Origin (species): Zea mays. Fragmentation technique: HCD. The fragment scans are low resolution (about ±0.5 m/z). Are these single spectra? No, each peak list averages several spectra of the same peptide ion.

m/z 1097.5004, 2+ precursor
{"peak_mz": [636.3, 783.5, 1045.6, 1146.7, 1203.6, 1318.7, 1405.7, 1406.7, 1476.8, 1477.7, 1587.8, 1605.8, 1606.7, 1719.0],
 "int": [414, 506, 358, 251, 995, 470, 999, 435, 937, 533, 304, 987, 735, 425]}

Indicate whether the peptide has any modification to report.
No, there is none to report.

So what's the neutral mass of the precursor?
2192.986 Da = 2 × (m/z − 1.00728).

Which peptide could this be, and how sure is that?
1. FADAAIEASDGTVYFSDASTR	99%

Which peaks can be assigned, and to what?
{"y13": 1405.7, "y11": 1203.6, "y15": 1605.8, "y14": 1476.8, "y15 iso1": 1606.7, "y14 iso1": 1477.7, "y7": 783.5, "y12": 1318.7, "y13 iso1": 1406.7, "y16": 1719.0, "y6": 636.3, "y9": 1045.6, "y10": 1146.7}

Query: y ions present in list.
y6, y7, y9, y10, y11, y12, y13, y14, y15 and y16.